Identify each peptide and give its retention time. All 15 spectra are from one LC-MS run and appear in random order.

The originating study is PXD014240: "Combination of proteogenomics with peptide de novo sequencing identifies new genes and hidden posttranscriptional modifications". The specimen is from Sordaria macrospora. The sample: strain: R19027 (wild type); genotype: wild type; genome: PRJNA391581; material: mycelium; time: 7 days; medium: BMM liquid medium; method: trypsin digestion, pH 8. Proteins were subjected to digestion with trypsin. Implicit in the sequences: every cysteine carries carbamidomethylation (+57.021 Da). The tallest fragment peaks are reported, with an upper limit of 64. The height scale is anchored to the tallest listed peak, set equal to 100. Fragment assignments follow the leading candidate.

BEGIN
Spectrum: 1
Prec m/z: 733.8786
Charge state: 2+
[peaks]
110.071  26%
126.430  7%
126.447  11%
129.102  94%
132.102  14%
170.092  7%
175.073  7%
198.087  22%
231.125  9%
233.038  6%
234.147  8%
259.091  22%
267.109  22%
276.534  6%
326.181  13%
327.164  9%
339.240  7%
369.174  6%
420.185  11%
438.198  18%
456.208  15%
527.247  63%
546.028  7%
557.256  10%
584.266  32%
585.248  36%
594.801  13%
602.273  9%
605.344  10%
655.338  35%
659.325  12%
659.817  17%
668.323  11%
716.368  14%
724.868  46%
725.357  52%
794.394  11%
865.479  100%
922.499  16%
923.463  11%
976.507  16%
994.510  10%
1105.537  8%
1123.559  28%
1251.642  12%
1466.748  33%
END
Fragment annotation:
  132.102 y1 +L
  527.247 y4 +HEE
  655.338 y5 +K
  865.479 y7 +PI
  994.510 y8 +E
  1123.559 y9 +E
  1251.642 y10 +K
  602.273 b5
  668.323 b11^2+
  976.507 y8-H2O
  1105.537 y9-H2O
  198.087 b2-H2O
  326.181 b3-H2O
  327.164 b3-NH3
  456.208 b4-NH3
  584.266 b5-H2O
  585.248 b5-NH3
  794.394 b7-H2O
  922.499 b8-H2O
  594.801 b10-H2O^2+
  659.325 b11-H2O^2+
  659.817 b11-NH3^2+
  724.868 precursor-H2O^2+
  725.357 precursor-NH3^2+
  1466.748 precursor
  259.091 int(EE)
  267.109 int(HE)
  339.240 int(PIK)
  110.071 immonium H
Match: QSKEEPIKHEEL [99%]
Retention time: 6.6 min

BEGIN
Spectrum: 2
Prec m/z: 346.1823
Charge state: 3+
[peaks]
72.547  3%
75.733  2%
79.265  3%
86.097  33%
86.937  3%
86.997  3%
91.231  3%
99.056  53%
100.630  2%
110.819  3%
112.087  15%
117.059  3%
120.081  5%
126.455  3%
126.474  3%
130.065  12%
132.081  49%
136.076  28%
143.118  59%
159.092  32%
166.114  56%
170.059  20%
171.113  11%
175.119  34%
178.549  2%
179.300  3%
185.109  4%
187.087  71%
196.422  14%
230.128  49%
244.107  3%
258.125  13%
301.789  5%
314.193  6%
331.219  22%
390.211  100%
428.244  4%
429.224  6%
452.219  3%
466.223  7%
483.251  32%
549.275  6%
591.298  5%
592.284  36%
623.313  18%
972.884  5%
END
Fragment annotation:
  175.119 y1 +R
  331.219 y2 +R
  166.114 y2^2+
  390.211 y6^2+
  483.251 y7^2+ +W
  258.125 b2 +AW
  591.298 b5 +GLY
  314.193 y2-NH3
  428.244 y3-H2O
  429.224 y3-NH3
  592.284 y4-NH3
  230.128 a2
  143.118 int(GL-CO)
  171.113 int(GL)
  244.107 int(WG)
  86.097 immonium L/I
  112.087 immonium R-NH3
  136.076 immonium Y
  159.092 immonium W
Match: AWGLYDRR [99%]
Retention time: 23.1 min

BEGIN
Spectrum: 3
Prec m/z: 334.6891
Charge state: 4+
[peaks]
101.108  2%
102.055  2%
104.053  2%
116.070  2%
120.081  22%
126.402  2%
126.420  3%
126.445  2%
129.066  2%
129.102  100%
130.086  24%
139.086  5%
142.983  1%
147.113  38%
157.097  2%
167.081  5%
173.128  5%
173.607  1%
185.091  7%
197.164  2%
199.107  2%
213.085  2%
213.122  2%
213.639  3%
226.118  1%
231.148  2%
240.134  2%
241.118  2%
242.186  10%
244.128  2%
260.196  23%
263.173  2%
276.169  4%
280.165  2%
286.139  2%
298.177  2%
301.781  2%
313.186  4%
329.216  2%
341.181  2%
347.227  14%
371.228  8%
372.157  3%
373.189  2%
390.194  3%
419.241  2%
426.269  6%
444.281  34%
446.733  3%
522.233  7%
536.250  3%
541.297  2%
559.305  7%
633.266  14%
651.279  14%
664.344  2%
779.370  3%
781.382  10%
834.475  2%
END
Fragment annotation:
  147.113 y1 +K
  260.196 y2 +L
  347.227 y3 +S
  444.281 y4 +P
  559.305 y5 +D
  834.475 y7 +FK
  242.186 b2 +LK
  371.228 b3 +E
  446.733 b7^2+
  129.102 y1-H2O
  130.086 y1-NH3
  329.216 y3-H2O
  426.269 y4-H2O
  213.639 y4-H2O^2+
  541.297 y5-H2O
  157.097 int(PS-CO)
  167.081 int(PS-H2O)
  185.091 int(PS)
  213.085 int(DP)
  244.128 int(KD)
  276.169 int(FK)
  280.165 int(PSL-H2O)
  298.177 int(PSL)
  341.181 int(KDP)
  522.233 int(MFKD)
  536.250 int(KEMF)
  101.108 immonium K
  102.055 immonium E
  104.053 immonium M
  120.081 immonium F
Match: LKEMFKDPSLK [99%]
Retention time: 23.5 min

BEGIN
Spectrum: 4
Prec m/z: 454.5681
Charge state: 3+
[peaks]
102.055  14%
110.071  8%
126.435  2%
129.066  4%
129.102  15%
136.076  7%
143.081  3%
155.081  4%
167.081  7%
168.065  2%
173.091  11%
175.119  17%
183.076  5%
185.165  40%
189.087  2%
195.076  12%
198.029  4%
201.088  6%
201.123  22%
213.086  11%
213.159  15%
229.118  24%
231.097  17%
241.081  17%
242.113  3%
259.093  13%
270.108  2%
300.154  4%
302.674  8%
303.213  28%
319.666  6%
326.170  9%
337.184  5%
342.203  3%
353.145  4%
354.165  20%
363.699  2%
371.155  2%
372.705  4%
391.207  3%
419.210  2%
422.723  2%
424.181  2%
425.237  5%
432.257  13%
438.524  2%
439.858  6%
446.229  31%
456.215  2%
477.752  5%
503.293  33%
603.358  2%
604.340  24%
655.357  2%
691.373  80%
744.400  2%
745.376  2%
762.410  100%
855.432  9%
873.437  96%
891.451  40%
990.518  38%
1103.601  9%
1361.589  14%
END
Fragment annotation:
  175.119 y1 +R
  303.213 y2 +K
  432.257 y3 +E
  503.293 y4 +A
  604.340 y5 +T
  302.674 y5^2+
  691.373 y6 +S
  762.410 y7 +A
  891.451 y8 +E
  446.229 y8^2+
  990.518 y9 +V
  1103.601 y10 +L
  259.093 b2 +EE
  337.184 y6-H2O^2+
  744.400 y7-H2O
  745.376 y7-NH3
  372.705 y7-H2O^2+
  873.437 y8-H2O
  241.081 b2-H2O
  354.165 b3-H2O
  102.055 a1
  231.097 a2
  155.081 int(TA-H2O)
  173.091 int(TA)
  183.076 int(EA-H2O)
  185.165 int(LV-CO)
  189.087 int(ST)
  201.088 int(EA)
  201.123 int(VE-CO)
  213.159 int(LV)
  229.118 int(VE)
  300.154 int(VEA)
  342.203 int(ELV)
Match: EELVEASTAEKR [99%]
Retention time: 11.9 min

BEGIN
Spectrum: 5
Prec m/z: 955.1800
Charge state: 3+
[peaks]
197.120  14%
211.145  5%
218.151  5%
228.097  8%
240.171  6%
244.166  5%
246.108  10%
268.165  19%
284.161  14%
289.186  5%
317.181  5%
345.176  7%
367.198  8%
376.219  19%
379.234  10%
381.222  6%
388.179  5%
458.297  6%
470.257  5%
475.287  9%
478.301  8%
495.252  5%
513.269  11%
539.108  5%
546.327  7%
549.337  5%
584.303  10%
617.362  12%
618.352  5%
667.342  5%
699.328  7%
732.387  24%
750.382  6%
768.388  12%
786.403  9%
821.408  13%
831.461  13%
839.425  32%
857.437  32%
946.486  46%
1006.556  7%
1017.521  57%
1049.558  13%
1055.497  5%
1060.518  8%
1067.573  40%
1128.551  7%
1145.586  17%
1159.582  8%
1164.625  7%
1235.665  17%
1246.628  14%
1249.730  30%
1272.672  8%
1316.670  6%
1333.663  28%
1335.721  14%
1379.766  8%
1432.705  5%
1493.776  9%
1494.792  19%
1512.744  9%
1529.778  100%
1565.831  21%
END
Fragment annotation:
  218.151 y2 +AK
  289.186 y3 +A
  376.219 y4 +S
  475.287 y5 +V
  546.327 y6 +A
  617.362 y7 +A
  732.387 y8 +D
  831.461 y9 +V
  946.486 y10 +D
  1017.521 y11 +A
  1145.586 y12 +Q
  1246.628 y13 +T
  1333.663 y14 +S
  667.342 y14^2+
  1529.778 y16 +PV
  388.179 b4
  786.403 b8
  857.437 b9 +A
  1067.573 b11 +PL
  1164.625 b12 +P
  1235.665 b13 +A
  1128.551 y12-NH3
  1512.744 y16-NH3
  768.388 b8-H2O
  839.425 b9-H2O
  1049.558 b11-H2O
  211.145 int(PL)
  268.165 int(PAV)
  284.161 int(PVS)
  379.234 int(APLP)
  478.301 int(PLPAV)
  513.269 int(PVSTQ)
  584.303 int(PVSTQA)
Match: TATNPSTLAPLPAVPVSTQADVDAAVSAAK [90%]
Probably mixed in: SSAVADEPIDVLFALHPK, charge 2, m/z 955.01; its peaks: y2 244.166, b3 246.108, b4 345.176, y3 381.222, y11 1249.730
Retention time: 79.1 min

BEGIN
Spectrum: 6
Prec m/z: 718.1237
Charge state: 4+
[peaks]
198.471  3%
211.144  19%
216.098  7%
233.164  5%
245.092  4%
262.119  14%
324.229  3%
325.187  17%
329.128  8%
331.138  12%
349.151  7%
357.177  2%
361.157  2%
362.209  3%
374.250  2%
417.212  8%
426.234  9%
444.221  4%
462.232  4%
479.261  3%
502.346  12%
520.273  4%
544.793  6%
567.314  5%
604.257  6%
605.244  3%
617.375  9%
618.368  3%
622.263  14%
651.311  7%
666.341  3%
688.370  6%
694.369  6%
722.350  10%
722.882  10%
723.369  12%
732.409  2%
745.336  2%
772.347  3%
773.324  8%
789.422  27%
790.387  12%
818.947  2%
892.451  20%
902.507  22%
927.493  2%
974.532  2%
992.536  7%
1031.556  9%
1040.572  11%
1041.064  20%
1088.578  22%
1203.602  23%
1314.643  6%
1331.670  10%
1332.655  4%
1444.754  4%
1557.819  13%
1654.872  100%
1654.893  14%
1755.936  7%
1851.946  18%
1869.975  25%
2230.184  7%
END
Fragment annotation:
  374.250 y3 +AKR
  502.346 y4 +K
  617.375 y5 +D
  732.409 y6 +D
  789.422 y7 +G
  902.507 y8 +L
  1088.578 y9 +W
  544.793 y9^2+
  1203.602 y10 +D
  1331.670 y11 +Q
  666.341 y11^2+
  1444.754 y12 +L
  722.882 y12^2+
  1557.819 y13 +L
  1654.893 y14 +P
  1755.936 y15 +T
  1869.975 y16 +N
  1040.572 y18^2+ +PL
  262.119 b2 +FN
  349.151 b3 +S
  462.232 b4 +L
  622.263 b5 +C
  1314.643 y11-NH3
  818.947 y14-H2O^2+
  1851.946 y16-H2O
  1031.556 y18-H2O^2+
  2230.184 y20-H2O
  245.092 b2-NH3
  331.138 b3-H2O
  444.221 b4-H2O
  604.257 b5-H2O
  605.244 b5-NH3
  772.347 b7-H2O
  773.324 b7-NH3
  211.144 int(PL)
  216.098 int(NT)
  324.229 int(PLL)
  325.187 int(PLN)
  329.128 int(CPA)
  357.177 int(LQD)
  426.234 int(PLNT)
  567.314 int(PLLQD)
Match: FNSLCPAPLNTPLLQDWLGDDKAKR [99%]
Retention time: 79.8 min

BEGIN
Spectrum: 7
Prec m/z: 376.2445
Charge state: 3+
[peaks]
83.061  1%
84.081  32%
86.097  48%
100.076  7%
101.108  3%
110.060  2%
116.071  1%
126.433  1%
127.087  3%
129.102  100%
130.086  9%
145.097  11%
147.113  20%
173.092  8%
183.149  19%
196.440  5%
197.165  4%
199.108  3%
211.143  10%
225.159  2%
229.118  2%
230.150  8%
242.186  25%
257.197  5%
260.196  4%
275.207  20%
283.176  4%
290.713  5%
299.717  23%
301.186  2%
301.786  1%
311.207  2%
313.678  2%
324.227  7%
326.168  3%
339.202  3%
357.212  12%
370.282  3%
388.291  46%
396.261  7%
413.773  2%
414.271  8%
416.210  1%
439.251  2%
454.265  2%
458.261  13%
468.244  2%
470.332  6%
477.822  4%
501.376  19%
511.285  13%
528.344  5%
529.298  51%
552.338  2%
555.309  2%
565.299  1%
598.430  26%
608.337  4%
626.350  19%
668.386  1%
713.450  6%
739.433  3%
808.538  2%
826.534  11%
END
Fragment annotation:
  147.113 y1 +K
  275.207 y2 +K
  388.291 y3 +L
  501.376 y4 +I
  598.430 y5 +P
  299.717 y5^2+
  713.450 y6 +D
  826.534 y7 +L
  413.773 y7^2+
  477.822 y8^2+ +K
  528.344 y9^2+ +T
  173.092 b2 +AT
  301.186 b3 +K
  414.271 b4 +L
  529.298 b5 +D
  626.350 b6 +P
  313.678 b6^2+
  739.433 b7 +I
  129.102 y1-H2O
  130.086 y1-NH3
  257.197 y2-H2O
  370.282 y3-H2O
  283.176 b3-H2O
  396.261 b4-H2O
  511.285 b5-H2O
  608.337 b6-H2O
  145.097 a2
  183.149 int(PI-CO)
  211.143 int(PI)
  229.118 int(LD)
  230.150 int(TK)
  242.186 int(KL)
  324.227 int(PIL)
  326.168 int(LDP)
  357.212 int(KLD)
  454.265 int(KLDP)
  458.261 int(TKLD)
  84.081 immonium K-NH3
  86.097 immonium L/I
  101.108 immonium K
Match: ATKLDPILKK [99%]
Retention time: 12.9 min

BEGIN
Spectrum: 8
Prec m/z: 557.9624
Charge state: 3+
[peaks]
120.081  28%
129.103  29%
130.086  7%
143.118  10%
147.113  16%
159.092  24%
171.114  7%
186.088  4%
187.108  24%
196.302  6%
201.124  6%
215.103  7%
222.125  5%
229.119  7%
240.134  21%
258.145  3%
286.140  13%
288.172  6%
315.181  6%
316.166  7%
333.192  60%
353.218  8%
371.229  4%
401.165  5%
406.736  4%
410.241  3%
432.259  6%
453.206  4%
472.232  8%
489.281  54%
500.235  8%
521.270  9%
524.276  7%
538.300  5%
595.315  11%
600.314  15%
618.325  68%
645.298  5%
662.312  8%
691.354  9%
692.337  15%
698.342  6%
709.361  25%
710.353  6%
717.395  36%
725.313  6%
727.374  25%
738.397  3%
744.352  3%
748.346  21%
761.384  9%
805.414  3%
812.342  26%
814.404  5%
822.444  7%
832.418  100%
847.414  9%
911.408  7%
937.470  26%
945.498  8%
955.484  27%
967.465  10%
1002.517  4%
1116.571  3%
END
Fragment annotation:
  147.113 y1 +K
  333.192 y2 +W
  432.259 y3 +V
  489.281 y4 +G
  618.325 y5 +E
  717.395 y6 +V
  832.418 y7 +D
  945.498 y8 +L
  1002.517 y9 +G
  1116.571 y11 +GG
  258.145 b2 +EK
  371.229 b3 +L
  727.374 b8
  955.484 b10 +LD
  129.103 y1-H2O
  130.086 y1-NH3
  315.181 y2-H2O
  316.166 y2-NH3
  600.314 y5-H2O
  814.404 y7-H2O
  521.270 y10-H2O^2+
  240.134 b2-H2O
  353.218 b3-H2O
  410.241 b4-H2O
  538.300 b5-H2O
  595.315 b6-H2O
  709.361 b8-H2O
  710.353 b8-NH3
  822.444 b9-H2O
  937.470 b10-H2O
  143.118 int(LG-CO)
  171.114 int(LG)
  186.088 int(GQ)
  187.108 int(DV-CO)
  201.124 int(LD-CO)
  215.103 int(DV)
  229.119 int(LD)
  286.140 int(GLD)
  401.165 int(DVEG)
  159.092 immonium W
Match: EKLGQGGGLDVEGVWK [99%]
Retention time: 47.6 min

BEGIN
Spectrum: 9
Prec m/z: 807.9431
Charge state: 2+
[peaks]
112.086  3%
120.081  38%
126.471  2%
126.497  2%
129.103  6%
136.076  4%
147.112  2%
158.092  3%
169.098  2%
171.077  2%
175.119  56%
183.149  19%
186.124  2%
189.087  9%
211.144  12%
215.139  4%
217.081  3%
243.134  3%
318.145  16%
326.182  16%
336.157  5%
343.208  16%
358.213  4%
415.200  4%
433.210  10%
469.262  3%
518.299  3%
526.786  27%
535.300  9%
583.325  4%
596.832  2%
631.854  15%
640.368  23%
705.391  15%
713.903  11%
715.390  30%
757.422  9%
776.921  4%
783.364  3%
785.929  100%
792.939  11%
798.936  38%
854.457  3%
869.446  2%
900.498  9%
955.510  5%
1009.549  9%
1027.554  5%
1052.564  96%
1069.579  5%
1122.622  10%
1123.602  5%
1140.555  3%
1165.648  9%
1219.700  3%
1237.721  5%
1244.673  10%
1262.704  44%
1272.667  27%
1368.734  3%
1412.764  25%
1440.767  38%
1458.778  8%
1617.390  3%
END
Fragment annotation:
  175.119 y1 +R
  343.208 y3 +PA
  715.390 y6 +PFQ
  535.300 y9^2+ +PTR
  640.368 y11^2+ +PL
  713.903 y12^2+ +F
  757.422 y13^2+ +S
  189.087 b2 +TS
  336.157 b3 +F
  433.210 b4 +P
  900.498 b8
  1272.667 b11 +PFQ
  1440.767 b13 +PA
  158.092 y1-NH3
  326.182 y3-NH3
  854.457 y7-NH3
  955.510 y8-NH3
  1052.564 y9-NH3
  526.786 y9-NH3^2+
  1165.648 y10-NH3
  583.325 y10-NH3^2+
  1262.704 y11-NH3
  631.854 y11-NH3^2+
  705.391 y12-NH3^2+
  171.077 b2-H2O
  318.145 b3-H2O
  415.200 b4-H2O
  1244.673 a11
  1412.764 a13
  798.936 precursor-H2O^2+
  169.098 int(PA)
  183.149 int(PL-CO)
  211.144 int(PL)
  358.213 int(FPL)
  112.086 immonium R-NH3
  120.081 immonium F
Match: TSFPLPTRPFQPAR [99%]
Retention time: 50.6 min

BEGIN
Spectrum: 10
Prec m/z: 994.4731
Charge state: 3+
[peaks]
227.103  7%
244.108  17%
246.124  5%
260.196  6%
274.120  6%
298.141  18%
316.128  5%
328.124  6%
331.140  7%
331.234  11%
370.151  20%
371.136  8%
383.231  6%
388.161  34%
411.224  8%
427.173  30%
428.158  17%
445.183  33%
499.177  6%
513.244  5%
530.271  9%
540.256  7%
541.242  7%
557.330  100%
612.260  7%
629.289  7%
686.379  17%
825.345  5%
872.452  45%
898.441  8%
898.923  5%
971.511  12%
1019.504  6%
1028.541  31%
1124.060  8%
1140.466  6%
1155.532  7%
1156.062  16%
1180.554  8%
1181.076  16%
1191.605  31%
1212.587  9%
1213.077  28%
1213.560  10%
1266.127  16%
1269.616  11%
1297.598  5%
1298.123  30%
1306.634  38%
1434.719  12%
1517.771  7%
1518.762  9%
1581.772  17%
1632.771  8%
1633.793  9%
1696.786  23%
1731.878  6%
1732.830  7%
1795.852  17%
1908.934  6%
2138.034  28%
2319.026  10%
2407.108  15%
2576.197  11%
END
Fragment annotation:
  260.196 y2 +IK
  331.234 y3 +A
  557.330 y5 +PE
  686.379 y6 +E
  872.452 y7 +W
  971.511 y8 +V
  1028.541 y9 +G
  1191.605 y10 +Y
  1306.634 y11 +D
  1434.719 y12 +K
  1581.772 y13 +M[Oxidation]
  1696.786 y14 +D
  1795.852 y15 +V
  898.441 y15^2+
  1908.934 y16 +I
  2138.034 y19 +TGA
  1212.587 y22^2+ +NGD
  388.161 b3 +NSW
  445.183 b4 +G
  1517.771 y13-CH4SO
  370.151 b3-H2O
  371.136 b3-NH3
  427.173 b4-H2O
  428.158 b4-NH3
  540.256 b5-H2O
  541.242 b5-NH3
  227.103 int(EP)
  244.108 int(WG)
  246.124 int(SW-CO)
  274.120 int(SW)
  298.141 int(PEA)
  316.128 int(WE)
  331.140 int(SWG)
  411.224 int(PEAI)
  1518.762 y13-CH4SO iso1
Match: NSWGINGDTGAIVDM[Oxidation]KDYGVWEPEAIK [99%]
Retention time: 72.3 min

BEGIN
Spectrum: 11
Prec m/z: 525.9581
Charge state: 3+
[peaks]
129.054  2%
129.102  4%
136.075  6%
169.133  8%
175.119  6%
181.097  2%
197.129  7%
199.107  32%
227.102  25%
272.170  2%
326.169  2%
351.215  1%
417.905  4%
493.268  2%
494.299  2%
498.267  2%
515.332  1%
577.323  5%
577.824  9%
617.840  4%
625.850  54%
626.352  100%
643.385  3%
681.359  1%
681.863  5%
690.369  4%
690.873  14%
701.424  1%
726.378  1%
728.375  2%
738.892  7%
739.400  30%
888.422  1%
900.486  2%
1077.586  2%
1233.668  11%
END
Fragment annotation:
  175.119 y1 +R
  515.332 y4 +LQV
  643.385 y5 +Q
  900.486 y7 +QE
  577.323 y9^2+ +PR
  625.850 y10^2+ +P
  690.369 y11^2+ +E
  738.892 y12^2+ +P
  197.129 b2 +VP
  326.169 b3 +E
  626.352 y5-NH3
  1233.668 y10-NH3
  681.359 y11-H2O^2+
  681.863 y11-NH3^2+
  169.133 a2
  199.107 int(PE-CO)
  227.102 int(PE)
  351.215 int(PPR)
Match: VPEPPRQEQLQVR [99%]
Retention time: 25.6 min

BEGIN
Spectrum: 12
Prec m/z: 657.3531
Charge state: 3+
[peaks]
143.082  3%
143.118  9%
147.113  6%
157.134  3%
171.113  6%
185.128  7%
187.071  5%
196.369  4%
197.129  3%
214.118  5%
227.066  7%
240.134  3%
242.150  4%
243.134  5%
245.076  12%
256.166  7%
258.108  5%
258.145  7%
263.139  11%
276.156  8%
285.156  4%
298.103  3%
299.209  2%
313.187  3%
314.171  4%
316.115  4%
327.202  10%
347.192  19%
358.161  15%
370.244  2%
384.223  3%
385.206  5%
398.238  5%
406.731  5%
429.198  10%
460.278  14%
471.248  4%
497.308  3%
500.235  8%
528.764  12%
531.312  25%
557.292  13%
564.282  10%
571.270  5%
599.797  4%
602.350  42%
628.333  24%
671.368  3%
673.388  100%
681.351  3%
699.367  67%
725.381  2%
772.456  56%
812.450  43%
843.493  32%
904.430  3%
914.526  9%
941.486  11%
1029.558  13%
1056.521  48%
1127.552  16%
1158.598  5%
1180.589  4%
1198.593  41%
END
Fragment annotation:
  147.113 y1 +K
  276.156 y2 +E
  347.192 y3 +A
  460.278 y4 +L
  531.312 y5 +A
  602.350 y6 +A
  673.388 y7 +A
  772.456 y8 +V
  843.493 y9 +A
  914.526 y10 +A
  1029.558 y11 +D
  1158.598 y12 +E
  557.292 b5
  628.333 b6 +A
  699.367 b7 +A
  812.450 b8 +L
  406.731 b8^2+
  941.486 b9 +E
  471.248 b9^2+
  1056.521 b10 +D
  528.764 b10^2+
  1127.552 b11 +A
  564.282 b11^2+
  1198.593 b12 +A
  599.797 b12^2+
  258.145 y2-H2O
  681.351 b7-H2O
  1180.589 b12-H2O
  671.368 a7
  143.082 int(AA)
  143.118 int(AV-CO)
  157.134 int(LA-CO)
  171.113 int(AV)
  185.128 int(LA)
  187.071 int(AD)
  214.118 int(AAA)
  227.066 int(DE-H2O)
  242.150 int(AAV)
  243.134 int(EL)
  245.076 int(DE)
  256.166 int(LAA)
  258.108 int(DAA)
  298.103 int(ADE-H2O)
  313.187 int(AAVA)
  314.171 int(ELA)
  316.115 int(ADE)
  327.202 int(AAAL)
  358.161 int(DEL)
  385.206 int(ELAA)
  429.198 int(ADEL)
Match: KADELAALEDAAVAAALAEK [99%]
Retention time: 83.0 min

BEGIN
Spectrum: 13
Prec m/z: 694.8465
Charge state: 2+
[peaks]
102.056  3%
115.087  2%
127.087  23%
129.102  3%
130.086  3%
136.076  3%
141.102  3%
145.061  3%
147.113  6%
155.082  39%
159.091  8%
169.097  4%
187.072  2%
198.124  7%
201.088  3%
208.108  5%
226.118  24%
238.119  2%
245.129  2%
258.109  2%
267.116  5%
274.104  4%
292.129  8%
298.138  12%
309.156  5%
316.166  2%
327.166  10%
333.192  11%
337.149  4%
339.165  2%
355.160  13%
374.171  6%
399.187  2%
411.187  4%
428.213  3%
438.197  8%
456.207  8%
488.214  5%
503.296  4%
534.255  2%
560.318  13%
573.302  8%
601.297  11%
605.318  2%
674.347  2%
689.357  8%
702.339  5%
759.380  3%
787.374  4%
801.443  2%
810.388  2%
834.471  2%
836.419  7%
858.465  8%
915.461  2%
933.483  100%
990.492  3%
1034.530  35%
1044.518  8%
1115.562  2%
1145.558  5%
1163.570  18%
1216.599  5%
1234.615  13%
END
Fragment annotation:
  147.113 y1 +K
  333.192 y2 +W
  503.296 y4 +GI
  560.318 y5 +G
  689.357 y6 +E
  933.483 y8 +PF
  1034.530 y9 +T
  1163.570 y10 +E
  1234.615 y11 +A
  155.082 b2 +GP
  226.118 b3 +A
  355.160 b4 +E
  456.207 b5 +T
  129.102 y1-H2O
  130.086 y1-NH3
  316.166 y2-NH3
  915.461 y8-H2O
  1145.558 y10-H2O
  1216.599 y11-H2O
  208.108 b3-H2O
  337.149 b4-H2O
  438.197 b5-H2O
  127.087 a2
  198.124 a3
  327.166 a4
  428.213 a5
  141.102 int(PA-CO)
  169.097 int(PA)
  187.072 int(EG)
  201.088 int(AE)
  245.129 int(PF)
  298.138 int(PAE)
  374.171 int(PFE)
  399.187 int(PAET)
  488.214 int(PFEGG)
  601.297 int(PFEGGI)
  102.056 immonium E
  159.091 immonium W
Match: GPAETPFEGGIWK [99%]
Retention time: 56.9 min

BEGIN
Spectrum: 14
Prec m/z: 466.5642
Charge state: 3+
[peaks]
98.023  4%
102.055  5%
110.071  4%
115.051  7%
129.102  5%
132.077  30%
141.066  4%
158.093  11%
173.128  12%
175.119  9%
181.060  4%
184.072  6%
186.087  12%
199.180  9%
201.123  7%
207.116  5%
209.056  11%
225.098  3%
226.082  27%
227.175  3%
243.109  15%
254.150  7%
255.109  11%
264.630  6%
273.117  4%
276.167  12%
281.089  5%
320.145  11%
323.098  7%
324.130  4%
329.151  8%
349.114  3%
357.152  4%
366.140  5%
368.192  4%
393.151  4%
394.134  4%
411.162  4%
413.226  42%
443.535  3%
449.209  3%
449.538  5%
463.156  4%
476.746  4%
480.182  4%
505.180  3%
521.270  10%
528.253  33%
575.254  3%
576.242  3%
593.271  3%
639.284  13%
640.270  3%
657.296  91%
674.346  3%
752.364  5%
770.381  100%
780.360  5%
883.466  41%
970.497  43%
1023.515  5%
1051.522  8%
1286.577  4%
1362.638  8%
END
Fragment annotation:
  175.119 y1 +R
  276.167 y2 +T
  413.226 y3 +H
  207.116 y3^2+
  528.253 y4 +D
  264.630 y4^2+
  657.296 y5 +E
  329.151 y5^2+
  770.381 y6 +I
  883.466 y7 +L
  970.497 y8 +S
  521.270 y9^2+ +A
  243.109 b2 +NQ
  357.152 b3 +N
  158.093 y1-NH3
  639.284 y5-H2O
  640.270 y5-NH3
  320.145 y5-H2O^2+
  752.364 y6-H2O
  476.746 y8-H2O^2+
  1023.515 y9-H2O
  225.098 b2-H2O
  226.082 b2-NH3
  411.162 b4-NH3
  173.128 int(SL-CO)
  186.087 int(NA)
  199.180 int(LI-CO)
  201.123 int(SL)
  227.175 int(LI)
  255.109 int(NAS-H2O)
  273.117 int(NAS)
  102.055 immonium E
  110.071 immonium H
Match: NQNASLIEDHTR [99%]
Retention time: 12.4 min

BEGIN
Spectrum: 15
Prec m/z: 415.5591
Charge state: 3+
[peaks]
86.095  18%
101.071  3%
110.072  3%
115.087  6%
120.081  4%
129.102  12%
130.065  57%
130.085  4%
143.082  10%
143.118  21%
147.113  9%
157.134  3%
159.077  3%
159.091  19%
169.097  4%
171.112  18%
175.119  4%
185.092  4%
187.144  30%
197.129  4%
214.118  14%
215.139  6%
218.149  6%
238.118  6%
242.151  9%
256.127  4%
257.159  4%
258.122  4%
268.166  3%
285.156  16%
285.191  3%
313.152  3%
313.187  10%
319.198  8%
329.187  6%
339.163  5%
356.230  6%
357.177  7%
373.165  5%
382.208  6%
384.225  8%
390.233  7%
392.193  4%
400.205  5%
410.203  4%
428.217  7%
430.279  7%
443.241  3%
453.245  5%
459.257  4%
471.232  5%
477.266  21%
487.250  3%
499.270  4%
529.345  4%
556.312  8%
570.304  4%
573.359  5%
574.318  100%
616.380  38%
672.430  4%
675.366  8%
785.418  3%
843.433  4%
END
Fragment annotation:
  147.113 y1 +K
  218.149 y2 +A
  319.198 y3 +T
  390.233 y4 +A
  477.266 y5 +S
  574.318 y6 +P
  675.366 y7 +T
  171.112 b2 +VA
  242.151 b3 +A
  313.187 b4 +A
  384.225 b5 +A
  570.304 b6 +W
  129.102 y1-H2O
  130.085 y1-NH3
  459.257 y5-H2O
  556.312 y6-H2O
  329.187 y7-H2O^2+
  843.433 y8-H2O
  143.118 a2
  285.191 a4
  356.230 a5
  115.087 int(AA-CO)
  143.082 int(AA)
  159.077 int(SA)
  185.092 int(PS)
  214.118 int(AAA)
  238.118 int(PSA-H2O)
  256.127 int(PSA)
  258.122 int(AW)
  285.156 int(AAAA)
  357.177 int(TPSA)
  428.217 int(PSATA)
  159.091 immonium W
Match: VAAAAWTPSATAK [99%]
Retention time: 30.9 min